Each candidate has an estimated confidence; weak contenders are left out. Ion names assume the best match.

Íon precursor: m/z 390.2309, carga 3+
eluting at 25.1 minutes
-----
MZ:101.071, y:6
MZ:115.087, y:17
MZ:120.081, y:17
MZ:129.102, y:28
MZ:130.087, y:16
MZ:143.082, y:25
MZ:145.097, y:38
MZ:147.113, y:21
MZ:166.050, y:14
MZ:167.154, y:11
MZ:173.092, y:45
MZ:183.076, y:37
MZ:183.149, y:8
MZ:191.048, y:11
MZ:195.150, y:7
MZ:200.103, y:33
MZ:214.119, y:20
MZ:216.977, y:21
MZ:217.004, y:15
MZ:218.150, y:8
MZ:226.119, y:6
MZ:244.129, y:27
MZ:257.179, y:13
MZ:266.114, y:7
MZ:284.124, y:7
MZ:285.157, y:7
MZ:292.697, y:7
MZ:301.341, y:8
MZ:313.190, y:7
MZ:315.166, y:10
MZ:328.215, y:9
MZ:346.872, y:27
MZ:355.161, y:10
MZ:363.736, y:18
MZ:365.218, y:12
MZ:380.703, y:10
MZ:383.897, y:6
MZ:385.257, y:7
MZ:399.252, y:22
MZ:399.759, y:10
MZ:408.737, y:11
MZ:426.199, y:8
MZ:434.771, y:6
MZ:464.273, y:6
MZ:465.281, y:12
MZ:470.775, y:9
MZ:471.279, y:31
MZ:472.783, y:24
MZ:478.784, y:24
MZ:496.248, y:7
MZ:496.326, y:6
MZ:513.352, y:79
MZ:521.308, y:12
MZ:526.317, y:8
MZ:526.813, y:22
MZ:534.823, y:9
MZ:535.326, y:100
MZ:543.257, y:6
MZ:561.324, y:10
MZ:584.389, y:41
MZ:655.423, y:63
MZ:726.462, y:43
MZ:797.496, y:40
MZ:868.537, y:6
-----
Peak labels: 147.11 (y1 +K), 513.35 (y4 +PRI), 257.18 (y4²⁺), 584.39 (y5 +A), 292.70 (y5²⁺), 655.42 (y6 +A), 328.22 (y6²⁺), 726.46 (y7 +A), 363.74 (y7²⁺), 797.50 (y8 +A), 399.25 (y8²⁺), 868.54 (y9 +A), 434.77 (y9²⁺), 200.10 (b2 +AQ), 129.10 (y1-H2O), 130.09 (y1-NH3), 496.33 (y4-NH3), 183.08 (b2-NH3), 284.12 (b3-NH3), 355.16 (b4-NH3), 426.20 (b5-NH3), 496.25 (b6-H2O), 115.09 (int(AA-CO)), 143.08 (int(AA)), 145.10 (int(TA-CO)), 173.09 (int(TA)), 214.12 (int(AAA)), 226.12 (int(TAA-H2O)), 244.13 (int(TAA)), 285.16 (int(AAAA)), 315.17 (int(TAAA)), 101.07 (immonium Q)
Proposed peptide: AQTAAAAAPRIK
Probability correct: 0.98
Molecular formula: C50H89N17O15
Precursor error: -1.3 ppm
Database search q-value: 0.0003
Species: Mus musculus
Order not fixed by the main ion series: A1-Q2, P9-I11

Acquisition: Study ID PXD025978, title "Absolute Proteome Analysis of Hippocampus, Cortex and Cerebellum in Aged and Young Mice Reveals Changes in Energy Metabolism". The sample was obtained from Mus musculus. Conditions of this sample: strain: C57BL/10J; extract: SDS lysate, MED FASP LysC and trypsin digest. Protein cleavage by trypsin. The spectra come from Q Exactive HF, and fragmentation was by HCD.